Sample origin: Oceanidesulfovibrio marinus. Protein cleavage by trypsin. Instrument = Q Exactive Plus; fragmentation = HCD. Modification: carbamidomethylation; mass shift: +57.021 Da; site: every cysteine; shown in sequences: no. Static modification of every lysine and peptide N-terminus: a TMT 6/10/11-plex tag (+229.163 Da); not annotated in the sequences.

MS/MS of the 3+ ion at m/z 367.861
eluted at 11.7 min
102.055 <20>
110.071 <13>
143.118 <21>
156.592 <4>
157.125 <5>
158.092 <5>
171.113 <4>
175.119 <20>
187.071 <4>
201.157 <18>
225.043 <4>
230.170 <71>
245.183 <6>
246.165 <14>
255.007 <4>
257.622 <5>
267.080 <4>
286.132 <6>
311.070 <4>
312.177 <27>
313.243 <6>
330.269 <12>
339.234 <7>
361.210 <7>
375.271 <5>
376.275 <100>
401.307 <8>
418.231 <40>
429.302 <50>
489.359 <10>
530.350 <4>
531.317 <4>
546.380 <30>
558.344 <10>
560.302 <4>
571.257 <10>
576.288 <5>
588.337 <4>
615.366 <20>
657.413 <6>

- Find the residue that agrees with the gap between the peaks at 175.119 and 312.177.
  Delta = 137.058; match: histidine (H) (residue mass 137.059).

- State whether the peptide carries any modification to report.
  No, nothing to report.

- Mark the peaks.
  175.119 y1
312.177 y2
156.592 y2(2+)
257.622 y4(2+)
571.257 y5
286.132 y5(2+)
361.210 b1
418.231 b2
531.317 b3
588.337 b4
158.092 y1-NH3
110.071 imm(H)
230.170 tag ion

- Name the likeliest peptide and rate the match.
  MGIGSDHR (confidence 99%)

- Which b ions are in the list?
  b1, b2, b3 and b4.

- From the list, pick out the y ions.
  y1, y2, y4 and y5.

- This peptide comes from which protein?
  UDP-glucose 6-dehydrogenase (DQK91_06730, A0A6P1ZMD2), residues 243 to 250.

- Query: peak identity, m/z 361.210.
  Peak at m/z 361.210, assigned b1: the first residue (M), charge 1+.